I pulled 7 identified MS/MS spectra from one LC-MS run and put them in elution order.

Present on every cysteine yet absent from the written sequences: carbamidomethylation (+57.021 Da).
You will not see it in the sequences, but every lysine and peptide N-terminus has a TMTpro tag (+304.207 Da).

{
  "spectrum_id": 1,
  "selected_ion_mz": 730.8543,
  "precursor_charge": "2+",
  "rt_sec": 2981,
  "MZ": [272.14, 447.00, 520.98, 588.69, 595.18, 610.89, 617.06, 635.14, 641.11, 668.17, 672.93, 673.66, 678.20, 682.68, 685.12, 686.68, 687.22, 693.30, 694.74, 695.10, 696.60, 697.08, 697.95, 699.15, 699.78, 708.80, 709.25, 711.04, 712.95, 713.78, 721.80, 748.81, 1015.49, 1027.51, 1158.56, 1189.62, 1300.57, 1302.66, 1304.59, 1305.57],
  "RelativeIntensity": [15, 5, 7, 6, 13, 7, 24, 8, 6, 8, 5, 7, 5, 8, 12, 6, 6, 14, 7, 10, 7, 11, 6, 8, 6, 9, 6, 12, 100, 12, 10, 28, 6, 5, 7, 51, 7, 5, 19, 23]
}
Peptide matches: {"EATEMYEAGR": "very likely"}
Assigned peaks:
595.18: y5
721.80: parent-H2O++
1158.56: b7
709.25: y6-NH3
1027.51: y9

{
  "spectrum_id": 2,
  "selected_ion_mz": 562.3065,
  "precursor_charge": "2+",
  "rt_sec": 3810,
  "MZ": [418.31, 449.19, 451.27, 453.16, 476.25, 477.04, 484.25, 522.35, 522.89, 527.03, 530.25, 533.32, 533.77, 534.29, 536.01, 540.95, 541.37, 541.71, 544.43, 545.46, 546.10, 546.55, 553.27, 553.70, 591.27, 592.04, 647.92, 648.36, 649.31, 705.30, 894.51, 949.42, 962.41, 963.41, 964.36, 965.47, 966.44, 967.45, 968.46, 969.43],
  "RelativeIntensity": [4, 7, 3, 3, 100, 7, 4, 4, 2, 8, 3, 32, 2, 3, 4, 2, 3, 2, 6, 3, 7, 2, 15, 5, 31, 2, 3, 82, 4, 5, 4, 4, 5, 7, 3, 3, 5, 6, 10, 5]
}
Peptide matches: {"LDDGPFR": "near certain"}
Assigned peaks:
476.25: y4
648.36: b3
533.32: b2
591.27: y5
553.27: parent-H2O++
705.30: b4
649.31: b3 M+1
949.42: b6
418.31: b1

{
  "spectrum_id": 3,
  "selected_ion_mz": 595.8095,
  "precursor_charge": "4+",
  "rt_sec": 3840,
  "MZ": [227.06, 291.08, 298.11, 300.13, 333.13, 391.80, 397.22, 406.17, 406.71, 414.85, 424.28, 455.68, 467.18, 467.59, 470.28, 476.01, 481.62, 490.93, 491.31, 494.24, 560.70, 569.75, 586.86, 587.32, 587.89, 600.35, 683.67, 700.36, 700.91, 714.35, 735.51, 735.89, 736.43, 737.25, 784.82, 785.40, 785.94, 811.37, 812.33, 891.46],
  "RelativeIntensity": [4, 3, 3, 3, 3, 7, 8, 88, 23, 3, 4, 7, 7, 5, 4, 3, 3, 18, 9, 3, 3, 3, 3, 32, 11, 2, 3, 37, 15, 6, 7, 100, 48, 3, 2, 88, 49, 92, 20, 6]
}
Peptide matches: {"RPLGCVWPEAVPDEHTGR": "near certain"}
Assigned peaks:
735.89: b10++
811.37: y7
785.40: b11++
406.17: y7++
700.36: b9++
587.32: b7++
812.33: y7 M+1
491.31: y9++
397.22: y11-H2O+++ or y7-H2O++
714.35: y6
891.46: b13++
470.28: y4
300.13: y5++
333.13: y3

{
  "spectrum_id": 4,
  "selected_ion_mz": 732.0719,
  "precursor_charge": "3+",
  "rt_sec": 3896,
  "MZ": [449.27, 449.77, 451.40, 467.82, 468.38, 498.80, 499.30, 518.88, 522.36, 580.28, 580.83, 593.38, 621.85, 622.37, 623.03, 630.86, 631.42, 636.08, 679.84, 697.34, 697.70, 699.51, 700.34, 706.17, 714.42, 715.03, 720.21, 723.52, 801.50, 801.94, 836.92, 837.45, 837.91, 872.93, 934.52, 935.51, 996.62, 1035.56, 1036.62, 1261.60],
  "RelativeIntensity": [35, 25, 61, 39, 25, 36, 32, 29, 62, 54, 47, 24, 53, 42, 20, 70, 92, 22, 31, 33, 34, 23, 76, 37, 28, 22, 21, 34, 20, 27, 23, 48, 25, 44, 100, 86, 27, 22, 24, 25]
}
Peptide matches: {"HGIVDAVYTPDEAAK": "near certain"}
Assigned peaks:
934.52: y6
630.86: b9++
522.36: y2
451.40: y1
580.28: b8++
621.85: b9-H2O++
837.45: y5
872.93: b14++
467.82: y6++
498.80: b7++
449.27: b6++
499.30: b2
679.84: b10++
996.62: b7
593.38: y3
836.92: b13++
1035.56: y7
801.50: b12++

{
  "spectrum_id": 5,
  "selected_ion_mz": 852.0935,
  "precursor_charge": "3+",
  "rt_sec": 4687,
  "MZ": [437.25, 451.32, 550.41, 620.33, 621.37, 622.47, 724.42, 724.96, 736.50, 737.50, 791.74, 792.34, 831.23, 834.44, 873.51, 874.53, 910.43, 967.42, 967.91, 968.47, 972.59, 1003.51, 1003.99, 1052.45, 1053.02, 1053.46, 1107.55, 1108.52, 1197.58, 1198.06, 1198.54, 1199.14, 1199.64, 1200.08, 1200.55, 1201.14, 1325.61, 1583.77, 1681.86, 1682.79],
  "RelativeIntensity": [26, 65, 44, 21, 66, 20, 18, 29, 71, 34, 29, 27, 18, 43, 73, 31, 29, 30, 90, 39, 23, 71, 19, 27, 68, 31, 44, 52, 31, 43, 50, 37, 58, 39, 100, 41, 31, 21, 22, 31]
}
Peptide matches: {"EWQDEDFAQEVHDAVK": "near certain"}
Assigned peaks:
873.51: y5
736.50: y4
621.37: y3
451.32: y1
550.41: y2
1107.55: b6
968.47: y14++
737.50: y4 M+1
1325.61: b8
874.53: y5 M+1
967.42: b13++
791.74: b10++
1052.45: b15++
437.25: y5++
972.59: y6
1681.86: b11
620.33: b2
622.47: y3 M+1
724.42: y10++

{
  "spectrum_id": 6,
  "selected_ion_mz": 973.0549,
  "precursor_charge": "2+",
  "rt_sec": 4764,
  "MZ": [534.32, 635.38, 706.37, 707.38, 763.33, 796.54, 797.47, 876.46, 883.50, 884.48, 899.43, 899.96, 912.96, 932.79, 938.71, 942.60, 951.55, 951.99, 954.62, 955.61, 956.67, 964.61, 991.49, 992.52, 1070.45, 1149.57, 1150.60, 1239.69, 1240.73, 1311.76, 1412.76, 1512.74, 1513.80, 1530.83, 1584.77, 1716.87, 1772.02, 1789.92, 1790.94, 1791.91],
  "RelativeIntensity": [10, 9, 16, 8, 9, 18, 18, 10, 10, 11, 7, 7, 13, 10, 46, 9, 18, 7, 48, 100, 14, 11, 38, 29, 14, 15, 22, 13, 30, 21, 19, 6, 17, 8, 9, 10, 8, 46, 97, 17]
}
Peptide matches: {"GATTAGLDASPGLLGIAR": "near certain"}
Assigned peaks:
954.62: y10
991.49: b8
992.52: b8 M+1
796.54: y8
706.37: b5
1149.57: b10
1239.69: y13
876.46: b7
534.32: b3
883.50: y9
763.33: b6
635.38: b4
707.38: b5 M+1

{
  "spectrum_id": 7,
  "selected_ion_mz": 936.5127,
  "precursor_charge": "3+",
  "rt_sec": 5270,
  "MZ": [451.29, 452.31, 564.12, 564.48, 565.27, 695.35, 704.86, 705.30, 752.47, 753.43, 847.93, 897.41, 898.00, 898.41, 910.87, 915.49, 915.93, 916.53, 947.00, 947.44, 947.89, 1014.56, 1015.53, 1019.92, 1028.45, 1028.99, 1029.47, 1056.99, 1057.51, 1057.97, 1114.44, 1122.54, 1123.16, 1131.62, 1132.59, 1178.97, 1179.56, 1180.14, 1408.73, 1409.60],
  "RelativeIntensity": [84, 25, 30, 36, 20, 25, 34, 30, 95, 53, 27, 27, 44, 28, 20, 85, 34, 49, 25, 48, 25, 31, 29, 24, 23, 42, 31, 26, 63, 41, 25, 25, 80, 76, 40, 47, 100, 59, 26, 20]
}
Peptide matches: {"VTALNQTVNYGGGDVVYGMIK": "very likely"}
Assigned peaks:
1179.56: b20++
752.47: y4
915.49: y5
451.29: y1
1131.62: b8
1057.51: b18++
753.43: y4 M+1
947.44: b16++
1028.99: b17++
1132.59: b8 M+1
564.48: y2
704.86: b10++
1014.56: y6
898.41: y5-NH3
897.41: b15++ or y5-H2O
847.93: b14++
1408.73: b10
695.35: y3
1122.54: b19++
452.31: y1 M+1
1409.60: b10 M+1

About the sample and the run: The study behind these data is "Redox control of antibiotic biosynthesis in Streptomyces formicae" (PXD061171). The sample is from Streptomyces formicae. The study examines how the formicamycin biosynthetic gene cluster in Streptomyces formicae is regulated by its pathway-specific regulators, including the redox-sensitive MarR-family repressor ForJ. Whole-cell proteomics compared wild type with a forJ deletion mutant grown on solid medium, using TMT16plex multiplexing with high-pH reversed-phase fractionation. Sample details: material: whole-cell biomass; medium: SFM agar; time: 5 days growth. Proteins were digested with trypsin. Instrument used: Orbitrap Eclipse. Fragmentation used: CID. Fragment m/z values are accurate only to about 0.5.